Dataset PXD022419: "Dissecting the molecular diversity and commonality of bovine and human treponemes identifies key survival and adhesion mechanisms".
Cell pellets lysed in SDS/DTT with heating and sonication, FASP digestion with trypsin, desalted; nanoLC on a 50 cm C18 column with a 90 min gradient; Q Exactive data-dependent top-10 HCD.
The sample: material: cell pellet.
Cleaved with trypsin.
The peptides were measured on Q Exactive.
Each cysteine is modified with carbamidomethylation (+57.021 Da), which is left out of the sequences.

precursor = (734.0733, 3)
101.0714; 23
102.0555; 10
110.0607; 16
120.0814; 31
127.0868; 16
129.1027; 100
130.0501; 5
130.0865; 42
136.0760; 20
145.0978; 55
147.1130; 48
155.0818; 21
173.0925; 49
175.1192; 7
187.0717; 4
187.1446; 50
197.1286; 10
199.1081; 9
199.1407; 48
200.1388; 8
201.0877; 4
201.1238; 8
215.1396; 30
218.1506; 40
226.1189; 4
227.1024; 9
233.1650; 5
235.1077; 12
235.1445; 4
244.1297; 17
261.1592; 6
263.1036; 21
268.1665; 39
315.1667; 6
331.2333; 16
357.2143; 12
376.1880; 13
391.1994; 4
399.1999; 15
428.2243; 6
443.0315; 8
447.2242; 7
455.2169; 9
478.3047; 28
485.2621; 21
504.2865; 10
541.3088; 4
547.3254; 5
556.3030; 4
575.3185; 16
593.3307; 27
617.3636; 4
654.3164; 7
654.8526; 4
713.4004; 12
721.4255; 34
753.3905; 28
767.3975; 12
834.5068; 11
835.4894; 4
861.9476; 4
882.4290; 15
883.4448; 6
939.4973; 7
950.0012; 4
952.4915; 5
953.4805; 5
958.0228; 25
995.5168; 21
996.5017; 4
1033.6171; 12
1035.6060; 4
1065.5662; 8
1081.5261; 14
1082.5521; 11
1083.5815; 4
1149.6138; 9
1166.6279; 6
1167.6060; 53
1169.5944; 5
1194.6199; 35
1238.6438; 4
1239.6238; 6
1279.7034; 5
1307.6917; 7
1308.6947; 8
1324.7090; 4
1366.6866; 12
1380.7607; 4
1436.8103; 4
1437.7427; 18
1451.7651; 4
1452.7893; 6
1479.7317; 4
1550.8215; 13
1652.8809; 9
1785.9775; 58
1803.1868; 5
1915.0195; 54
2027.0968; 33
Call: ATLEAARPEIDAQIKDFLAK
Confidence: 0.99
Modified residues: none; Molecular formula: C98H162N26O31; Share of listed intensity explained: 67%; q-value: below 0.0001; Order taken from the database: A1-T2, A5-R7, P8-E9, I10-D11
Peak identities: 147.1130 (y1), 218.1506 (y2), 331.2333 (y3), 478.3047 (y4), 593.3307 (y5), 721.4255 (y6), 834.5068 (y7), 1033.6171 (y9), 1785.9775 (y16), 1915.0195 (y17), 958.0228 (y17(2+)), 173.0925 (b2), 713.4004 (b7), 939.4973 (b9), 1167.6060 (b11), 1238.6438 (b12), 1366.6866 (b13), 861.9476 (b16(2+)), 129.1027 (y1-H2O), 130.0865 (y1-NH3), 200.1388 (y2-H2O), 201.1238 (y2-NH3), 575.3185 (y5-H2O), 155.0818 (b2-H2O), 268.1665 (b3-H2O), 145.0978 (a2), 187.0717 (internal DA), 187.1446 (internal TL-CO), 197.1286 (internal TL-H2O), 199.1081 (internal PE-CO), 201.0877 (internal EA), 215.1396 (internal TL), 227.1024 (internal PE), 233.1650 (internal FL-CO), 235.1077 (internal DF-CO), 244.1297 (internal KD), 261.1592 (internal FL), 263.1036 (internal DF), 357.2143 (internal IKD), 376.1880 (internal DFL), 391.1994 (internal KDF), 428.2243 (internal EAAR), 447.2242 (internal DFLA), 455.2169 (internal PEID), 504.2865 (internal IKDF), 101.0714 (immonium Q), 102.0555 (immonium E), 120.0814 (immonium F)